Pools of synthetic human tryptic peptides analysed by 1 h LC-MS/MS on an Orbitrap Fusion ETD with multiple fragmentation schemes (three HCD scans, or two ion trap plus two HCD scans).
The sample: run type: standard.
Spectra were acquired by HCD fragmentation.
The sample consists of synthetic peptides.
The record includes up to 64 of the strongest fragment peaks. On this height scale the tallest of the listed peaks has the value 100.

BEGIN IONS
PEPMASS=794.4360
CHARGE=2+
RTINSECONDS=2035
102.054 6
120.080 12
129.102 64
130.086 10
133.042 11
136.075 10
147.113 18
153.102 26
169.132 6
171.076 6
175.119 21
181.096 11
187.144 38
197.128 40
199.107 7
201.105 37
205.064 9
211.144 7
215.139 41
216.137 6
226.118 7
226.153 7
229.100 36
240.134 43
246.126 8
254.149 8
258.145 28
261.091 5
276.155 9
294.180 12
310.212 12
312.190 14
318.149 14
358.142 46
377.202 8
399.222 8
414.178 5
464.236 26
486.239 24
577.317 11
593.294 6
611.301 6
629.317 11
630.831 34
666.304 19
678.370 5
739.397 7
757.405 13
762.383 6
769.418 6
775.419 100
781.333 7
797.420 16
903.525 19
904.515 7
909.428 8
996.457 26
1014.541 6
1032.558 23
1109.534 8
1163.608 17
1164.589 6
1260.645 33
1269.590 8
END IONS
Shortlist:
#1 LTIPMEKPTISTEK: 0.99
Mods: none
Elemental formula: C70H122N16O23S
Cleavages seen: 12 of 13
Neutral mass: 1586.857 Da
Residues whose order the peaks leave open: L1-T2
Peak annotations: 775.419 y7; 129.102 y1-H2O; 358.142 internal-PME; 215.139 b2; 197.128 b2-H2O; 187.144 a2; 201.105 internal-PM-CO; 229.100 internal-PM; 630.831 y11^2+; 1260.645 y11; 258.145 y2-H2O; 464.236 y4; 486.239 internal-PMEK; 1032.558 y9; 903.525 y8; 147.113 y1; 1163.608 y10; 312.190 internal-TIP; 757.405 y7-H2O; 294.180 internal-TIP-H2O; 310.212 b3-H2O; 629.317 internal-PTISTE; 181.096 internal-PT-H2O; 577.317 y5; 130.086 y1-NH3; 276.155 y2; 377.202 y3; 399.222 internal-PTIS; 226.153 internal-KP; 199.107 internal-PT; 211.144 internal-IP; 1014.541 y9-H2O; 102.054 immonium E; 678.370 y6; 261.091 internal-ME